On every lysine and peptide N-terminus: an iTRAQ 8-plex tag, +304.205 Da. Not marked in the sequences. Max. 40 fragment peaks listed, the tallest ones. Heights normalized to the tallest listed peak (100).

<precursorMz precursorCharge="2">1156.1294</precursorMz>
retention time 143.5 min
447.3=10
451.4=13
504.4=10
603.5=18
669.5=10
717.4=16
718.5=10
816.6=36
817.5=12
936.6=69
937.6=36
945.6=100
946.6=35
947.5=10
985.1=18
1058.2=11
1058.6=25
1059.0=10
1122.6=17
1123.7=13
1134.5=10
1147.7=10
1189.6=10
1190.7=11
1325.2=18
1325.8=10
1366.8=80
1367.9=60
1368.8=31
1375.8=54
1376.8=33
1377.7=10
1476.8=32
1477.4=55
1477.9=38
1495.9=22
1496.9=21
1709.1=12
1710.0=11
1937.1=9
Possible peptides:
  AAGVNVEPFWPGLFAK (almost certain)
Precursor error: -23.5 ppm; Matched intensity: 70%; Backbone bonds with an ion: 10 of 15; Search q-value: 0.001; Measured neutral mass: 2310.244 Da
Peak labels: b7 = 945.6 | y9 = 1366.8 | y6 = 936.6 | y9 isotope = 1367.9 | b10 = 1375.8 | y6 isotope = 937.6 | b6 = 816.6 | b7 isotope = 946.6 | b10 isotope = 1376.8 | y10 = 1495.9 | y10 isotope = 1496.9 | b4 = 603.5 | y7 = 1122.6 | b5 = 717.4 | y7 isotope = 1123.7 | y1 = 451.4 | b6 isotope = 817.5 | y12 = 1709.1 | y12 isotope = 1710.0 | y3 = 669.5 | b2 = 447.3 | b9 = 1189.6 | b3 = 504.4 | b5 isotope = 718.5

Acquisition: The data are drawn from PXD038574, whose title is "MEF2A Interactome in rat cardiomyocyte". Sampled organism(s): Rattus norvegicus. Recorded for this sample: strain: Sprague Dawley; material: primary neonatal cardiomyocytes; treatment: anti-Flag immunoprecipitation; medium: DMEM/F12 with 10% fetal bovine serum; mixed conditions: 3 Flag-MEF2A transfected and 3 non-transfected control IPs. Proteolysis: trypsin. Acquisition: CID on Orbitrap Fusion. Fragment masses are of low resolution, good to about 0.5 m/z.